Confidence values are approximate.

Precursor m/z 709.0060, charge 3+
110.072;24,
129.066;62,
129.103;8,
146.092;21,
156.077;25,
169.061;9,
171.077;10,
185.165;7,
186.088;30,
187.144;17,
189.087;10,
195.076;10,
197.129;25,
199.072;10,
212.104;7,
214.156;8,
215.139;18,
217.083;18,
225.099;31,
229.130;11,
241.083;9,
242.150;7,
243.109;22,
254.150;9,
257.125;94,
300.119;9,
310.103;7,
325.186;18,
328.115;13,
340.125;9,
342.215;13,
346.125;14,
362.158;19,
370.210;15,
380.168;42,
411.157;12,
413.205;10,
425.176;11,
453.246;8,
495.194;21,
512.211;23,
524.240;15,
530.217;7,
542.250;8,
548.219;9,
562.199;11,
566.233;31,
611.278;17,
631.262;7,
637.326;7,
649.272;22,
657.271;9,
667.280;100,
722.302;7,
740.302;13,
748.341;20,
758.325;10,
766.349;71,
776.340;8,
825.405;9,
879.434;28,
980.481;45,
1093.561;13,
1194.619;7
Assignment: AGQLTSEEDTLTLVTADHSH
Estimated confidence: high, 99%
Explained intensity: 77% | Neutral mass: 2123.996 Da | Order not shown by the fragments: A1-G2, T5-D9
Fragment ions: 110.072 [imm. H]; 129.066 [b2]; 156.077 [y1]; 171.077 [internal TS-H2O]; 186.088 [internal GQ]; 187.144 [internal LT-CO]; 189.087 [internal TS]; 197.129 [internal LT-H2O]; 199.072 [internal SE-H2O]; 214.156 [internal QL-CO]; 215.139 [internal LT]; 217.083 [internal SE]; 225.099 [y2-H2O]; 229.130 [a3]; 242.150 [internal QL]; 243.109 [y2]; 257.125 [b3]; 328.115 [internal SEE-H2O]; 340.125 [internal DHS]; 342.215 [a4]; 346.125 [internal SEE]; 362.158 [y3-H2O]; 370.210 [b4]; 380.168 [y3]; 425.176 [internal TADH]; 453.246 [b5-H2O]; 495.194 [y4]; 548.219 [y5-H2O]; 566.233 [y5]; 649.272 [y6-H2O]; 667.280 [y6]; 748.341 [y7-H2O]; 766.349 [y7]; 879.434 [y8]; 980.481 [y9]; 1093.561 [y10]; 1194.619 [y11]

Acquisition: Organism of origin: Homo sapiens. Fragmentation used: HCD.